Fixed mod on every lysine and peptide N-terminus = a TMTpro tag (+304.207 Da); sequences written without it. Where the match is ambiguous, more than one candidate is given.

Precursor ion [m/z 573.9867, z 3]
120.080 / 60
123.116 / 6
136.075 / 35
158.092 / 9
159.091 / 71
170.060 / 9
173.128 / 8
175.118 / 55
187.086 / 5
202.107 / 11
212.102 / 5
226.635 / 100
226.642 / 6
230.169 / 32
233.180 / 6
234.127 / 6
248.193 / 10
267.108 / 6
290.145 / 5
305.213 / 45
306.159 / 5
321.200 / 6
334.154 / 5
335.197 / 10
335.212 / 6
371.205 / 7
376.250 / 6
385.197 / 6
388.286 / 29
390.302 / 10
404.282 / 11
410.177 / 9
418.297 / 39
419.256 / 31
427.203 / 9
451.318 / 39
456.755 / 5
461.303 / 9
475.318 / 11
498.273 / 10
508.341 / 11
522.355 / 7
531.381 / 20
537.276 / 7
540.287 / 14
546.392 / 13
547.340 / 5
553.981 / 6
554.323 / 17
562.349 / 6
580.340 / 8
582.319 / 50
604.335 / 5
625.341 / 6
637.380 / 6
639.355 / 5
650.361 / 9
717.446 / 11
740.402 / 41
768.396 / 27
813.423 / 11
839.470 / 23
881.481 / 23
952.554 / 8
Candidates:
1) NYWLVTVLHDR [secure]
Chemical formula: C74[13C]7H123N19[15N]2O20
Calculated mass: 1718.9429 Da
Precursor error: -2.7 ppm
Backbone bonds with an ion: 10 of 10
Protein match: Prolyl-tRNA synthetase associated domain-containing protein 1 (Prorsd1, Q9D820)
Protein positions: 59-69
Taxon: Mus musculus
Precursor neutral mass: 1718.938 Da
Order not fixed by the main ion series: none
Peak identities: 136.075 (imm(Y)), 158.092 (y1-NH3), 159.091 (imm(W)), 175.118 (y1), 290.145 (y2), 305.213 (whole tag), 410.177 (y3-NH3), 419.256 (b1), 427.203 (y3), 540.287 (y4), 554.323 (a2), 582.319 (b2), 639.355 (y5), 740.402 (y6), 768.396 (b3), 839.470 (y7), 881.481 (b4), 952.554 (y8)

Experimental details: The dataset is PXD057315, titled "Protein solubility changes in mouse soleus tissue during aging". The sample was sourced from Mus musculus. The study examines how protein solubility changes in mouse soleus muscle during aging, profiling soluble and insoluble (insolubilome) protein fractions. Samples were multiplexed with 18-plex TMT, so each run holds a mix of conditions; the runs are basic pH reverse phase fractions of one TMT mix. Digestion: trypsin. Fragmentation: HCD; instrument: Orbitrap Exploris 480.